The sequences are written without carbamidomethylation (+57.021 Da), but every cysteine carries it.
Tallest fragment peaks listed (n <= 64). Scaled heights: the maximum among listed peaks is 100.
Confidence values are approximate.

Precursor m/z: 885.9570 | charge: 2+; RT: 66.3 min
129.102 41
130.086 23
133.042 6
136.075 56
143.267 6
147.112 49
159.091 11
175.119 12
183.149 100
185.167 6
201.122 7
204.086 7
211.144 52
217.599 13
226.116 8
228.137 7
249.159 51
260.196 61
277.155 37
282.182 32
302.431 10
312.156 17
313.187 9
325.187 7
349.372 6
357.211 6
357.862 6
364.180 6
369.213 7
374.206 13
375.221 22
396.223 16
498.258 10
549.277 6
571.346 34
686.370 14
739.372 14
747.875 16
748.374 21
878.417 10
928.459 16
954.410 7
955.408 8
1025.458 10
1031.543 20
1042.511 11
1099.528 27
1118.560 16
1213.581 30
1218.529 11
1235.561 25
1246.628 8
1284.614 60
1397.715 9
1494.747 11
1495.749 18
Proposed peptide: LYPIANGNNQS[+27.9949]PVDIK
Estimated probability: 0.90
PTMs: formylation on S11
Elemental formula: C78H123N21O26
Monoisotopic mass: 1769.8948 Da
Intensity explained: 76%
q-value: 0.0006
Measured neutral mass: 1769.899 Da
Order not shown by the fragments: L1-Y2, N9-Q10, P12-V13
Fragment ions:
- 183.149: int(PI-CO)
- 260.196: y2
- 1284.614: y12
- 136.075: immonium Y
- 211.144: int(PI)
- 249.159: a2
- 147.112: y1
- 129.102: y1-H2O
- 277.155: b2
- 571.346: y5
- 282.182: int(PIA)
- 1213.581: y11
- 1099.528: y10
- 130.086: y1-NH3
- 375.221: y3
- 748.374: y14(2+) iso1
- 1495.749: y14 iso1
- 312.156: int(S[+27.9949]PV)
- 396.223: int(PIAN)
- 747.875: y14(2+)
- 928.459: y8
- 739.372: y14-NH3(2+)
- 686.370: y6
- 374.206: b3
- 1042.511: y9
- 1494.747: y14
- 1397.715: y13
- 357.211: y3-H2O

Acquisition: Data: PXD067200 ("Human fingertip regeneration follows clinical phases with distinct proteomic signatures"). Source species: Homo sapiens. Experimental condition: material: wound fluid; clinical group: fingertip amputation wound; treatment: silicone finger cap. The protease here was trypsin. The instrument used was Q Exactive HF.